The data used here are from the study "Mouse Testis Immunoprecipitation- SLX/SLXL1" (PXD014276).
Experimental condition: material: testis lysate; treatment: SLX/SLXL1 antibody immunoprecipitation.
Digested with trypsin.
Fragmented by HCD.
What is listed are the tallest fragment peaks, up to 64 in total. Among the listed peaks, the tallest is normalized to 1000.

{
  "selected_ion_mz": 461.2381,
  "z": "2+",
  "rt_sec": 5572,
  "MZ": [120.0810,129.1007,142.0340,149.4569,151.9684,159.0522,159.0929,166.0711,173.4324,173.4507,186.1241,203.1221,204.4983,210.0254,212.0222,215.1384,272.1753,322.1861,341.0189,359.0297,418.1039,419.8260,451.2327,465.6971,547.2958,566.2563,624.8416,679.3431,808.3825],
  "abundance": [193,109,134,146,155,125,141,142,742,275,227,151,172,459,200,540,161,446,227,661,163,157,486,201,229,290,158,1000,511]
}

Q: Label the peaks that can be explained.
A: 322.1861 y_2 +FR, 451.2327 y_3 +E, 566.2563 y_4 +D, 679.3431 y_5 +L, 808.3825 y_6 +E, 215.1384 a_2, 120.0810 Imm-F

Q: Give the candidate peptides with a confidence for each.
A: LELDEFR
Estimated confidence: confident, 99%
Next best: none close

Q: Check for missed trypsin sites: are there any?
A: No missed sites.

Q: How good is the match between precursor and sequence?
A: Against the calculated m/z of 461.2374, the error is +1.4 ppm.

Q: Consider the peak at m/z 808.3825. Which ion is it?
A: The ion observed at m/z 808.3825 is y_6. It represents the last 6 residues (ELDEFR), charge 1+.